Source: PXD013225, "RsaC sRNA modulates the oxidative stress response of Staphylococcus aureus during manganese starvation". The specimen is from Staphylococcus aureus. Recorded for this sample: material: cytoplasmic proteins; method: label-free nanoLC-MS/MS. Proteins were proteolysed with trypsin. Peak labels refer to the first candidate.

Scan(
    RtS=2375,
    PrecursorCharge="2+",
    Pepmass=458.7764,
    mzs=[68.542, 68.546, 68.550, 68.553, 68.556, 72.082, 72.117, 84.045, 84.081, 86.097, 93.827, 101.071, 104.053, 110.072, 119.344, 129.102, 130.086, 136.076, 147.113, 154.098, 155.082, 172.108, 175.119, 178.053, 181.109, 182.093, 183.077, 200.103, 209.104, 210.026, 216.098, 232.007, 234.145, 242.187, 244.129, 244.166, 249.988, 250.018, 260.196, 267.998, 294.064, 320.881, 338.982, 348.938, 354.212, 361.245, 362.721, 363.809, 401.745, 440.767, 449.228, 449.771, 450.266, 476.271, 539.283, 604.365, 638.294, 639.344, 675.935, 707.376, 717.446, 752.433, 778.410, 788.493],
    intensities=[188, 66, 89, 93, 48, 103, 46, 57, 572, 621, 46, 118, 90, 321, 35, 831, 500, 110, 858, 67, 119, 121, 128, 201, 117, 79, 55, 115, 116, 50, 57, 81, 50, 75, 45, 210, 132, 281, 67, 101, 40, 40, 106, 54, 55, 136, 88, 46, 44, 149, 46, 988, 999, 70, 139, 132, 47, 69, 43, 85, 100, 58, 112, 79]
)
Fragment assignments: 84.045 = imm Q-NH3; 84.081 = imm K-NH3; 86.097 = imm L/I; 101.071 = a1; 129.102 = y1-H2O; 130.086 = y1-NH3; 147.113 = y1; 172.108 = a2; 182.093 = b2-H2O; 183.077 = b2-NH3; 200.103 = b2; 242.187 = y2-H2O; 244.129 = int(KD); 260.196 = y2; 361.245 = y3; 449.771 = p-H2O++; 450.266 = p-NH3++; 476.271 = y4; 539.283 = b5-NH3; 604.365 = y5; 639.344 = b6-H2O; 717.446 = y6; 752.433 = b7-H2O; 788.493 = y7
Assignment: QAIKDTIK
Estimated confidence: 99%
Monoisotopic mass: 915.5389 Da
Precursor error: -0.7 ppm
Bonds covered: 7 of 7
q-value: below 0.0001
Source protein: Cell division protein FtsA (ftsA, P63764)
Species: Staphylococcus aureus
Observed mass: 915.538 Da
Order not fixed by the main ion series: none